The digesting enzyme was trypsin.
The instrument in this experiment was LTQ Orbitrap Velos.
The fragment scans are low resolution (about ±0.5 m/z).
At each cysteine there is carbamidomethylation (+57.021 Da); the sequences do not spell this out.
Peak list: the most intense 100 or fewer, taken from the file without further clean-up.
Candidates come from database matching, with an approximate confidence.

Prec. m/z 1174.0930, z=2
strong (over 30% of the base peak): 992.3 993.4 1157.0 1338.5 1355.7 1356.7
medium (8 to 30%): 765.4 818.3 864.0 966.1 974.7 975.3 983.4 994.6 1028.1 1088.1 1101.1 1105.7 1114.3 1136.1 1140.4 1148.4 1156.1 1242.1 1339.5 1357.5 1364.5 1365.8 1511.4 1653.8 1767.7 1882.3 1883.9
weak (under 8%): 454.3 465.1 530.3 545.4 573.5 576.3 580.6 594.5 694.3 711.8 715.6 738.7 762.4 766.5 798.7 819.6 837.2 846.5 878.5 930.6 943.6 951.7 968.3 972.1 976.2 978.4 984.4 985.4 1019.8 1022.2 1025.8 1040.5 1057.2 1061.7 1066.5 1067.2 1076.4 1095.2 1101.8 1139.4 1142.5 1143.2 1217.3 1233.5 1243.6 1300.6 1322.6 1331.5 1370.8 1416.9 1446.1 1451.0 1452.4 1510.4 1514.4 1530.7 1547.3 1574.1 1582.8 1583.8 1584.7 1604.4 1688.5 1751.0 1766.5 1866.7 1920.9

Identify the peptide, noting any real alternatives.
SKLNHNAAFMQIPMGLEGNFK (high)

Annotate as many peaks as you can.
465.1 → y(4)
992.3 → y(9)
1105.7 → y(10)
1233.5 → y(11)
1364.5 → y(12)
1511.4 → y(13)
1582.8 → y(14)
1653.8 → y(15)
1767.7 → y(16)
1066.5 → y(19)^2
694.3 → b(6)
765.4 → b(7)
983.4 → b(9)
1114.3 → b(10)
1355.7 → b(12)
1583.8 → b(14)
1101.1 → b(20)^2
975.3 → y(9)-17
818.3 → b(8)-18
966.1 → b(9)-17
1338.5 → b(12)-17
766.5 → b(7) 13C
976.2 → y(9)-17 13C
984.4 → b(9) 13C
993.4 → y(9) 13C
1339.5 → b(12)-17 13C
1356.7 → b(12) 13C
1584.7 → b(14) 13C

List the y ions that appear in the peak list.
y4, y9, y10, y11, y12, y13, y14, y15, y16 and y19.

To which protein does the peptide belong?
Elongation factor G, mitochondrial (GFM1, Q96RP9), residues 192 to 212.

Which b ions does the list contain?
b6, b7, b9, b10, b12, b14 and b20.

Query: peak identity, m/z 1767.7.
Ion: y(16). m/z: 1767.7. Corresponds to the last 16 residues (NAAFMQIPMGLEGNFK), charge 1+.